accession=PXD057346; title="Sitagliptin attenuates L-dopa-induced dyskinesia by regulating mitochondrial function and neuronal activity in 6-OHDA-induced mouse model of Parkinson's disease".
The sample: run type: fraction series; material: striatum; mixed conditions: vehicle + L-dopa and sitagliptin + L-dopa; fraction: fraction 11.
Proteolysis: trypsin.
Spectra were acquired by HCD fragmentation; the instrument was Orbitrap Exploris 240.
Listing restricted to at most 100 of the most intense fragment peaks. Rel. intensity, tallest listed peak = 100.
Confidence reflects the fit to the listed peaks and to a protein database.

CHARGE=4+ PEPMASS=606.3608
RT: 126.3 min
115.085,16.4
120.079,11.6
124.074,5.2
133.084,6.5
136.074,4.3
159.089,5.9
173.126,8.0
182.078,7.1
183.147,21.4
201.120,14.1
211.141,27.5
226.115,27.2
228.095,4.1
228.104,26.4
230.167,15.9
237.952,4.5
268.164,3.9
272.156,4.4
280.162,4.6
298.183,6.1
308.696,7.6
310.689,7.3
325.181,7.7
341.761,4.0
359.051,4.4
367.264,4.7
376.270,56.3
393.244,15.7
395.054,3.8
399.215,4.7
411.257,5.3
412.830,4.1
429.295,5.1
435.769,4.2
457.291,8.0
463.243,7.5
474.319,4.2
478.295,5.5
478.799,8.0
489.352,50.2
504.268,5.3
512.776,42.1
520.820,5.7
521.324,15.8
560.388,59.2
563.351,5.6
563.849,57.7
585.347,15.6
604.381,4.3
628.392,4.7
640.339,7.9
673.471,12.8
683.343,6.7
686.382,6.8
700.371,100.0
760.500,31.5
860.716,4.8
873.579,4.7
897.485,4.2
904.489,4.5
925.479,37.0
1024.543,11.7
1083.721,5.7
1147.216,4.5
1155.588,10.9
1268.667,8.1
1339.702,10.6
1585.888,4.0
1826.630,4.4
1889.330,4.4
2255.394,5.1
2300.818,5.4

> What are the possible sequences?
{"[TMT6plex]-INQDPQVMLAPLISIALK[TMT6plex]": "secure"}

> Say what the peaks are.
376.27 y1, 489.35 y2, 560.39 y3, 673.47 y4, 760.50 y5, 873.58 y6, 1083.72 y8, 457.29 b2, 585.35 b3, 700.37 b4, 925.48 b6, 1024.54 b7, 1155.59 b8, 1268.67 b9, 1339.70 b10, 683.34 b4-NH3, 429.30 a2, 897.49 a6, 173.13 int. IS-CO, 183.15 int. PL-CO, 201.12 int. IS, 211.14 int. PL, 226.12 int. PQ, 272.16 int. SIA, 325.18 int. PQV, 411.26 int. PLIS, 640.34 int. PQVMLA, 230.17 intact tag